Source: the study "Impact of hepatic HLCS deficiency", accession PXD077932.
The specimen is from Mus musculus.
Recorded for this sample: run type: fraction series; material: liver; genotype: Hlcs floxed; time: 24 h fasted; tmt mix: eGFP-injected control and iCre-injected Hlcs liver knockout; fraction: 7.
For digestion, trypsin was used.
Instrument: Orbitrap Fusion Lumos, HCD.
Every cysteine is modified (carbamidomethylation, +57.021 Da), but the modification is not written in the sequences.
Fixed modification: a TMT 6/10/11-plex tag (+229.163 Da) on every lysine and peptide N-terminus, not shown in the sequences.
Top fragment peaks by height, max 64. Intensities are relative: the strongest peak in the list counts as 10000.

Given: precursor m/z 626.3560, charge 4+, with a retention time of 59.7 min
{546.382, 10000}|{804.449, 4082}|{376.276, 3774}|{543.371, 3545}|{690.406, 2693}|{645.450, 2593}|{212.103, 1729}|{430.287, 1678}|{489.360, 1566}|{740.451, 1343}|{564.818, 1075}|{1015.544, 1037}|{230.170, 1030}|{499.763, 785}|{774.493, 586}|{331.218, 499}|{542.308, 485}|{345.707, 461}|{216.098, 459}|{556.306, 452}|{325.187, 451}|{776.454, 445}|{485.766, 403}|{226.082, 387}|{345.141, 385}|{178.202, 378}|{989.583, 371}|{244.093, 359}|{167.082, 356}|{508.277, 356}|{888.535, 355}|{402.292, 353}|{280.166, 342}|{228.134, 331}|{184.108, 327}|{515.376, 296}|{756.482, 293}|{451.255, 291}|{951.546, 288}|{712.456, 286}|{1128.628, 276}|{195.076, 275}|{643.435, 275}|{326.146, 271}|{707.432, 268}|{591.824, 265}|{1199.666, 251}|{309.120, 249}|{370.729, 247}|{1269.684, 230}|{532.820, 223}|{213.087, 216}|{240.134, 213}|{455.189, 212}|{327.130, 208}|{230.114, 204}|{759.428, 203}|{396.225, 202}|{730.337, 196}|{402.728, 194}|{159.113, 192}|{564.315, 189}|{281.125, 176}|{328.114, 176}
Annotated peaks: [(376.276, "y1"), (489.360, "y2"), (546.382, "y3"), (645.450, "y4"), (774.493, "y5"), (888.535, "y6"), (989.583, "y7"), (331.218, "b1"), (430.287, "b2"), (543.371, "b3"), (690.406, "b4"), (804.449, "b5"), (1015.544, "b7"), (1128.628, "b8"), (1199.666, "b9"), (756.482, "y5-H2O"), (740.451, "b5-CH4SO"), (951.546, "b7-CH4SO"), (402.292, "a2"), (515.376, "a3"), (776.454, "a5"), (184.108, "NP-CO internal"), (212.103, "NP internal"), (216.098, "TN internal"), (226.082, "NE-H2O internal"), (228.134, "NI internal"), (230.114, "QT internal"), (244.093, "NE internal"), (325.187, "PNI internal"), (326.146, "NPN internal"), (327.130, "TNE-H2O internal"), (345.141, "TNE internal"), (396.225, "PNIA internal"), (230.170, "intact tag")]
Best match: TVLM[+15.9949]NPNIASVQTNEVGLK (confidence 99%)
Mods: oxidation on M4; Elemental formula: C103[13C]8H190N26[15N]2O34S; Calculated mass: 2501.3929 Da; Error: +0.8 ppm; Share of listed intensity explained: 82%; Bonds covered: 15 of 18; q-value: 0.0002; Observed mass: 2501.395 Da; Order not shown by the fragments: P6-N7, S10-Q12